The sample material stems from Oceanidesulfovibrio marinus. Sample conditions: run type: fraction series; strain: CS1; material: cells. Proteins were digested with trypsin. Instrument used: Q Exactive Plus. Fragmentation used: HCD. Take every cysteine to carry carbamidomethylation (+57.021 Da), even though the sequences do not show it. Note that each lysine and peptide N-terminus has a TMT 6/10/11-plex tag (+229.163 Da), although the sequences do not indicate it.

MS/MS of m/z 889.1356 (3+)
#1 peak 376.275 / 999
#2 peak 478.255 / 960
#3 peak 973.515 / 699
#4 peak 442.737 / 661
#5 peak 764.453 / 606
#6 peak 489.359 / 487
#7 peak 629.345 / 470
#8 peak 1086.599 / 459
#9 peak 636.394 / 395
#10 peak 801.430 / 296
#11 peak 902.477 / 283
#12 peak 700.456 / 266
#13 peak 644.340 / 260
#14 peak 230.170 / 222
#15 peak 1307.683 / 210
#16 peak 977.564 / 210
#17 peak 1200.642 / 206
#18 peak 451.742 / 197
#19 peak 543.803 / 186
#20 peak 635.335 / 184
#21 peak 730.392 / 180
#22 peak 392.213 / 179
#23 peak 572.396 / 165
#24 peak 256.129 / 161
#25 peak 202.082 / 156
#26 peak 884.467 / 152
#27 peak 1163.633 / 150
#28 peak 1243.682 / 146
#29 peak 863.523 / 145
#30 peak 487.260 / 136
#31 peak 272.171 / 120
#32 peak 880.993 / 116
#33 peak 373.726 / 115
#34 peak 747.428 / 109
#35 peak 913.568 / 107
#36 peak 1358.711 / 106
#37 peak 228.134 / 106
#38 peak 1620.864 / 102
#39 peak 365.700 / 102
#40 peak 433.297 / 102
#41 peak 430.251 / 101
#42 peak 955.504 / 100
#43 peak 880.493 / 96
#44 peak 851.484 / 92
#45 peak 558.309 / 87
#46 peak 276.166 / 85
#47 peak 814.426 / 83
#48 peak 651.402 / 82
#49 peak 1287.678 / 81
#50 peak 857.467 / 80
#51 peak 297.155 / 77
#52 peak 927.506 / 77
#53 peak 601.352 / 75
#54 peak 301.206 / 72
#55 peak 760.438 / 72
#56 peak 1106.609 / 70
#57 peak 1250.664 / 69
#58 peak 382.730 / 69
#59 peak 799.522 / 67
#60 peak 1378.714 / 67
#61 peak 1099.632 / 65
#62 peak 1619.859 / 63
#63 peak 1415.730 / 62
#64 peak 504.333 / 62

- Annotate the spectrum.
  376.275 y1+ +K; 489.359 y2+ +L; 636.394 y3+ +M(ox); 764.453 y4+ +Q; 382.730 y4++; 863.523 y5+ +V; 977.564 y6+ +N; 1106.609 y7+ +E; 1163.633 y8+ +G; 1250.664 y9+ +S; 1307.683 y10+ +G; 1378.714 y11+ +A; 629.345 b4+; 730.392 b5+ +T; 801.430 b6+ +A; 902.477 b7+ +T; 973.515 b8+ +A; 1086.599 b9+ +I; 1200.642 b10+ +N; 1287.678 b11+ +S; 1358.711 b12+ +A; 1415.730 b13+ +G; 572.396 y3-CH4SO+; 700.456 y4-CH4SO+; 747.428 y4-NH3+; 799.522 y5-CH4SO+; 913.568 y6-CH4SO+; 1099.632 y8-CH4SO+; 1243.682 y10-CH4SO+; 884.467 b7-H2O+; 955.504 b8-H2O+; 601.352 a4+; 202.082 int NS; 228.134 int IN; 230.170 tag ion

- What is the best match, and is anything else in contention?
  DNGITATAINSAGSGENVQM(ox)LK - 99%
Probably co-isolated: AEQAGQIAEFAGK, charge 2, m/z 889.50; its peaks: 430.251 b2+; 433.297 y2+; 504.333 y3+; 558.309 b3+; 651.402 y4+; 814.426 b6+; 851.484 y6+; 927.506 b7+